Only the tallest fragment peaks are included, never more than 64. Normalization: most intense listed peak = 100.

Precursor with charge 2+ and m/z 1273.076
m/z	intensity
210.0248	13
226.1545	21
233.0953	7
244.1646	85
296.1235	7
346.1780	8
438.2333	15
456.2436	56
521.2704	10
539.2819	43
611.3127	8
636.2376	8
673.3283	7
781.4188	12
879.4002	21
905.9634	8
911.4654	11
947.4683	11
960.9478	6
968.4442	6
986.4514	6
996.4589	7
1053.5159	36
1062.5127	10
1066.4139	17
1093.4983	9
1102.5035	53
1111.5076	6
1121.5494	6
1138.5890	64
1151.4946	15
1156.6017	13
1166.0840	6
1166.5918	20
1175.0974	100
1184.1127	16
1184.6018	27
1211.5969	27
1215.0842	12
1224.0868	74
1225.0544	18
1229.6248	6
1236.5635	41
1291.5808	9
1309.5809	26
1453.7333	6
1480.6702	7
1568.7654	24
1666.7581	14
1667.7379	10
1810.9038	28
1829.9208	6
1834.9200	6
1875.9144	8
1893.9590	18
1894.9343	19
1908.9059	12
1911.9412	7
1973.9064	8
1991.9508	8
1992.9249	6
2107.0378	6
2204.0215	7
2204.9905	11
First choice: TMIIS(+79.97)PERLDPFADGGKT(+79.97)PDPK
ID confidence: high, 95%
Modifications: phosphorylation on S5 and phosphorylation on T18
Molecular formula: C105H171N27O40P2S
Theoretical neutral mass: 2544.1373 Da
Share of listed intensity explained: 63%
Cleavages seen: 9 of 21
Taxon: Mus musculus
Peak identities: {"y2": 244.1646, "y4": 456.2436, "y8": 879.4002, "y12": 1309.5809, "b2": 233.0953, "b3": 346.1780, "b9": 1121.5494, "b10": 1236.5635, "b12": 1480.6702, "b14": 1666.7581, "b17": 1908.9059, "b20++": 1151.4946, "y2-H2O": 226.1545, "y4-H2O": 438.2333, "y5-H3PO4": 539.2819, "y8-H3PO4": 781.4188, "y12-H3PO4": 1211.5969, "y12-H2O": 1291.5808, "y17-H3PO4++": 911.4654, "b10-H3PO4": 1138.5890, "b13-H3PO4": 1453.7333, "b14-H3PO4": 1568.7654, "b17-H3PO4": 1810.9038, "b17-H3PO4++": 905.9634, "b18-H3PO4": 1991.9508, "b18-H3PO4++": 996.4589, "b20-H3PO4": 2204.0215, "b20-H3PO4++": 1102.5035, "prec-H3PO4++": 1224.0868, "internal PERLD": 611.3127, "b14 isotope": 1667.7379, "b18-H3PO4 isotope": 1992.9249, "b20-H3PO4 isotope": 2204.9905}

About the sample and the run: Sample: Mus musculus. Sample conditions: strain: E14TG2a embryonic stem cells; material: nuclear extract; genotype: control (no tagged E2F6); treatment: anti-HA immunoprecipitation. For these measurements the instrument was Q Exactive Plus.